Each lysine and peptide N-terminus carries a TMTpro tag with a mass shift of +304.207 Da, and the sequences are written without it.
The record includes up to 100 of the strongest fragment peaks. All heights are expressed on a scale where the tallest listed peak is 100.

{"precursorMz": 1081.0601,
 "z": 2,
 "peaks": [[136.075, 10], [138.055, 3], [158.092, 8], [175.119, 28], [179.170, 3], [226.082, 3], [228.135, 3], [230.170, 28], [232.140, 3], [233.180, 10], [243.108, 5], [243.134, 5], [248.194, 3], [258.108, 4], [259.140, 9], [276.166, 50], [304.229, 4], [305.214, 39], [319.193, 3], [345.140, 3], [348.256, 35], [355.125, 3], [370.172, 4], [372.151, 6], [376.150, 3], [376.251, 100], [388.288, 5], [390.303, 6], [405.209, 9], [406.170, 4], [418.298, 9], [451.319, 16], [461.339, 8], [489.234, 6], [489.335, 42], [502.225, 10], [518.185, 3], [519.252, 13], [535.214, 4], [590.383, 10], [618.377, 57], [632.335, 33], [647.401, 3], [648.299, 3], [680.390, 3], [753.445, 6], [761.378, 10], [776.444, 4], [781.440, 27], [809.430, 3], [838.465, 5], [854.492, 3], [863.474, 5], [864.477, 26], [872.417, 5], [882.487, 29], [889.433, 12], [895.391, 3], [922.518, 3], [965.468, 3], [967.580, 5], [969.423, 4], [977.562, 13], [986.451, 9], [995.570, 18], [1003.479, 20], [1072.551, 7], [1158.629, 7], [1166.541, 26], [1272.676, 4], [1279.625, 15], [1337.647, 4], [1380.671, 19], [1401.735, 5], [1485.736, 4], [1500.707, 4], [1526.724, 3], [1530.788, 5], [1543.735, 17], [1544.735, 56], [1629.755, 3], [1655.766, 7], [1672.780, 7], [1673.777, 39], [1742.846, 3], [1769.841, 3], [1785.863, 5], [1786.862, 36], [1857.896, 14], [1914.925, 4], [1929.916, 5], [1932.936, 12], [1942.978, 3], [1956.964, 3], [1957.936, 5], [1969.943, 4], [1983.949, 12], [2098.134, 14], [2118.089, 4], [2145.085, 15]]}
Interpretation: ALEYTIYNQELNETR 99%
Modifications: only the fixed ones
Error: +1.5 ppm
Intensity explained: 65%
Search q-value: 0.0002
Source protein: Structural maintenance of chromosomes protein 3 (Smc3, Q9CW03)
Residues: 222-236
Observed mass: 2160.106 Da
Identified fragments:
- Imm-Y, 136.075
- y1-17, 158.092
- y1, 175.119
- int LN, 228.135
- int NQ, 243.108
- int LE, 243.134
- int QE, 258.108
- y2-17, 259.140
- y2, 276.166
- tag ion, 305.214
- int NET, 345.140
- a1, 348.256
- int NQE, 372.151
- b1, 376.251
- y3, 405.209
- int YNQ, 406.170
- a2, 461.339
- b2, 489.335
- y4-17, 502.225
- y4, 519.252
- int YNQE, 535.214
- a3, 590.383
- b3, 618.377
- y5, 632.335
- a4, 753.445
- y6, 761.378
- b4, 781.440
- a5, 854.492
- b5-18, 864.477
- y7-17, 872.417
- b5, 882.487
- y7, 889.433
- a6, 967.580
- b6-18, 977.562
- y8-17, 986.451
- b6, 995.570
- y8, 1003.479
- precursor-17(2+), 1072.551
- b7, 1158.629
- y9, 1166.541
- b8, 1272.676
- y10, 1279.625
- y11, 1380.671
- y12, 1543.735
- y13-17, 1655.766
- y13, 1672.780
- y14, 1785.863

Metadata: In terms of species, the sample is from Mus musculus. Sample conditions: strain: C57BL/6J; genotype: wild type; mixed in run: ages 6, 15, 24 and 30 months. Enzymatic digestion was performed using trypsin. MS used: Orbitrap Fusion Lumos.